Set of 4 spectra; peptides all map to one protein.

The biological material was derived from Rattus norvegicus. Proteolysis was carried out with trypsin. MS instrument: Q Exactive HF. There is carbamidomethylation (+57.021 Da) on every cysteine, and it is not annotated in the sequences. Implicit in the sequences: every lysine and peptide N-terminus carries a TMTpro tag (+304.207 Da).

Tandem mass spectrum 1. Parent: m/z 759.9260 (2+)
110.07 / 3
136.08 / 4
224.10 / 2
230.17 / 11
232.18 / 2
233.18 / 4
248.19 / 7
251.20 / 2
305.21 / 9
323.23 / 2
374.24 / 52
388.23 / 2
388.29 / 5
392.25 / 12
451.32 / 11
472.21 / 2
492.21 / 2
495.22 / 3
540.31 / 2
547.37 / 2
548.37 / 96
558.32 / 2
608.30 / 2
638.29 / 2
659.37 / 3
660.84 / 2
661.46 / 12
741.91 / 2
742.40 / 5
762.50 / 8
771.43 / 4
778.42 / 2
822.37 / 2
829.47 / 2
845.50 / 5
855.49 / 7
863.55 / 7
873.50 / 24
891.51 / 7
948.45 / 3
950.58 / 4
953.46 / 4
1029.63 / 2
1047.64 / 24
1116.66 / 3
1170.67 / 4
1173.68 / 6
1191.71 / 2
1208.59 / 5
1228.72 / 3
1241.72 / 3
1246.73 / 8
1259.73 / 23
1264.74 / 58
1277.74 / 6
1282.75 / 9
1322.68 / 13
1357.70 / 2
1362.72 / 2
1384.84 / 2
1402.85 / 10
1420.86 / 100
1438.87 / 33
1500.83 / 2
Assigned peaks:
451.32: y1 +K
548.37: y2 +P
661.46: y3 +L
762.50: y4 +T
863.55: y5 +T
950.58: y6 +S
1047.64: y7 +P
472.21: b1 +S(ph)
1029.63: y7-H2O
558.32: b3-H3PO4
638.29: b3-H2O
659.37: b4-H3PO4
873.50: b6-H3PO4
953.46: b6-H2O
305.21: tag ion
Interpretation: S(ph)PSTTLPK
Confidence: almost certain
Runners-up: none

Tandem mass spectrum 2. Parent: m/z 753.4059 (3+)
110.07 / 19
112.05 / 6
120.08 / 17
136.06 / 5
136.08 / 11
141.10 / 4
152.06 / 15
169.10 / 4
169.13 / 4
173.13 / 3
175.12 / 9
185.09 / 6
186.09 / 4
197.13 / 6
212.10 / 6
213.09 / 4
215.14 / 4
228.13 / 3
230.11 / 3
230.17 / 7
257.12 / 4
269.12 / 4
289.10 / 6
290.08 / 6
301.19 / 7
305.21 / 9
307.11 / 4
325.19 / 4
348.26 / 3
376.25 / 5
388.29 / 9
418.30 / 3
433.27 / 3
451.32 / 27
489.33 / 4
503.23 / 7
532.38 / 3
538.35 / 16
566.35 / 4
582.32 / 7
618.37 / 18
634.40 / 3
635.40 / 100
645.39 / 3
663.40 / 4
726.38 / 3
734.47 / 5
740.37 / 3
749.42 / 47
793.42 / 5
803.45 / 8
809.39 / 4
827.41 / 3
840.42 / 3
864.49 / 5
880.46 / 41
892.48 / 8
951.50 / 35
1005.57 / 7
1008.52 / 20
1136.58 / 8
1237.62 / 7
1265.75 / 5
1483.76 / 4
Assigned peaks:
451.32: y1 +K
538.35: y2 +S
635.40: y3 +P
734.47: y4 +V
376.25: b1 +A
489.33: b2 +L
618.37: b3 +E
749.42: b4 +M
880.46: b5 +M
951.50: b6 +A
1008.52: b7 +G
1136.58: b8 +Q
1237.62: b9 +T
348.26: a1
169.13: int VP-CO
185.09: int PS
186.09: int GQ
197.13: int VP
212.10: int QT-H2O
230.11: int QT
257.12: int AGQ
305.21: tag ion
Interpretation: ALEMMAGQTTDAVPSK
Confidence: almost certain
Runners-up: none

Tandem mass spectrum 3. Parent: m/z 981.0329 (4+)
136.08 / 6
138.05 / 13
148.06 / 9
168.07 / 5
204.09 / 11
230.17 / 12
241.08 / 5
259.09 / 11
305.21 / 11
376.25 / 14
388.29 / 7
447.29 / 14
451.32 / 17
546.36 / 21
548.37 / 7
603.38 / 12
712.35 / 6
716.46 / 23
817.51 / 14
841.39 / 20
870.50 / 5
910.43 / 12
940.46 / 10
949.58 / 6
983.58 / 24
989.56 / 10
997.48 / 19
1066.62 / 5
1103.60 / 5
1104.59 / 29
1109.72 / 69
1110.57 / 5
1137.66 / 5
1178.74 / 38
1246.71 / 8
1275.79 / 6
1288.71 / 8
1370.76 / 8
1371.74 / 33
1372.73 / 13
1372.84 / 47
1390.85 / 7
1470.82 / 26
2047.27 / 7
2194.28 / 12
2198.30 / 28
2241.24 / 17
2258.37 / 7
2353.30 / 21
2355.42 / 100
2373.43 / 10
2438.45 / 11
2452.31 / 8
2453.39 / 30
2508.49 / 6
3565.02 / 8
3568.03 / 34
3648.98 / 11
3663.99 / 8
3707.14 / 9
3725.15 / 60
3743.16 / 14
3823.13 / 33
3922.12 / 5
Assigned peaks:
451.32: y1 +K
1109.72: y4 +PEK
1470.82: y7 +PPS(ph)
2453.39: y13
376.25: b1 +A
447.29: b2 +A
546.36: b3 +V
603.38: b4 +G
716.46: b5 +L
817.51: b6 +T
1103.60: b9 +GND
1178.74: y5-H3PO4
1275.79: y6-H3PO4
1372.84: y7-H3PO4
2047.27: y10-H3PO4
2258.37: y12-H3PO4
2355.42: y13-H3PO4
1370.76: b12-H3PO4
870.50: int PPNKE
983.58: int PPNKEL
305.21: tag ion
Interpretation: AAVGLTGNDIAT(ph)PPNKELPPS(ph)PEKK
Confidence: almost certain
Runners-up: none

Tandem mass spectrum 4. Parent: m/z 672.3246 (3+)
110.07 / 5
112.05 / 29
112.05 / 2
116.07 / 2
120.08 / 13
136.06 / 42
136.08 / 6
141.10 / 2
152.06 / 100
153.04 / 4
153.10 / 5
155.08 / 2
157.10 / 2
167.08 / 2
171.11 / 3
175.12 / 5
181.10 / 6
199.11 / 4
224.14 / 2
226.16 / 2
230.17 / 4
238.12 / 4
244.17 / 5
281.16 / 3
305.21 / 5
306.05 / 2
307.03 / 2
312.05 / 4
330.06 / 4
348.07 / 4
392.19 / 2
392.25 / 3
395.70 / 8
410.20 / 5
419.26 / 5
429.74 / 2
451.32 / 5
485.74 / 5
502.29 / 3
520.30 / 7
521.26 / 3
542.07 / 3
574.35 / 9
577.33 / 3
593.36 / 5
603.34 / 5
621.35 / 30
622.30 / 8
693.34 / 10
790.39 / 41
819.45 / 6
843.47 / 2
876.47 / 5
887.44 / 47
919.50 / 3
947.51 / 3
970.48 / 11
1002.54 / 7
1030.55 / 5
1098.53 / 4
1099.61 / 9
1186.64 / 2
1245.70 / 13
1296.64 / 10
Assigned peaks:
175.12: y1 +R
622.30: y6
693.34: y7 +A
790.39: y8 +P
395.70: y8++
887.44: y9 +P
419.26: b1 +N
520.30: b2 +T
621.35: b3 +T
819.45: b5 +PT
876.47: b6 +G
947.51: b7 +A
970.48: y10-H3PO4
485.74: y10-H3PO4++
521.26: y11-H3PO4++
1098.53: y12-H3PO4
1296.64: y14-H3PO4
502.29: b2-H2O
603.34: b3-H2O
1030.55: b8-H3PO4
593.36: a3
171.11: int TP-CO
181.10: int TP-H2O
199.11: int TP
305.21: tag ion
Interpretation: NTTPTGAT(ph)PPAGMASTR
Confidence: almost certain
Runners-up: none

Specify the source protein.
Microtubule-associated protein 4 (Map4, Q5M7W5).

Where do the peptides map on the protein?
ALEMMAGQTTDAVPSK (240-255), AAVGLTGNDIATPPNKELPPSPEKK (648-672), SPSTTLPK (799-806), NTTPTGATPPAGMASTR (846-862).

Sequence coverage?
66 of the 1057 residues, or 6%.